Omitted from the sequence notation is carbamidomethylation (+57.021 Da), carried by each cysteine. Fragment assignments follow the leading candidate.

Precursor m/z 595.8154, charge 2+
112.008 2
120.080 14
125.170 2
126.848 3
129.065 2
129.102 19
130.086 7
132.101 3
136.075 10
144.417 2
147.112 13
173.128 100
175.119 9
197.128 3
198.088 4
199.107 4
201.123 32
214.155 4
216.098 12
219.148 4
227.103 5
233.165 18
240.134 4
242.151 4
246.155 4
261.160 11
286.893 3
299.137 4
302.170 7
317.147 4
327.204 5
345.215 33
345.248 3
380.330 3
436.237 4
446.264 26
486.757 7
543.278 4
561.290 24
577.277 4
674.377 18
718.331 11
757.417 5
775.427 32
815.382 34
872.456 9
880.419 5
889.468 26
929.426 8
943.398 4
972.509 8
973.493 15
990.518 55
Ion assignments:
173.128  a2
990.518  y9
345.215  y3
775.427  y7
201.123  b2
889.468  y8
446.264  y4
561.290  y5
129.102  y1-H2O
674.377  y6
973.493  y9-NH3
147.112  y1
216.098  int TN
972.509  y9-H2O
486.757  y9-H2O++
130.086  y1-NH3
302.170  b3
327.204  y3-H2O
757.417  y7-H2O
436.237  y8-H2O++
543.278  y5-H2O
299.137  int TNT-H2O
317.147  int TNT
198.088  int TN-H2O
199.107  int TP
Sequence: SLTNTLDTPTK (very high, 99%)
Modified residues: none; Chemical formula: C50H87N13O20; Calculated mass: 1189.6190 Da; Precursor mass error: -2.3 ppm; Cleavages seen: 8 of 10; From protein: Hydroxysteroid dehydrogenase-like protein 2 (HSDL2, Q6YN16); Location: 106-116; Termini: one end was not made by the enzyme; Order taken from the database: S1-L2, P9-T10

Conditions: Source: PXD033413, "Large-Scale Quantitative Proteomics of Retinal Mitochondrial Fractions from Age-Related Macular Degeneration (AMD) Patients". Organism of origin: Homo sapiens. Experimental condition: material: retinal pigment epithelium, organelle-enriched fraction; clinical group: early AMD (Minnesota Grading System stage 2). The proteins had been digested by trypsin. Instrument of acquisition: Orbitrap Fusion Lumos.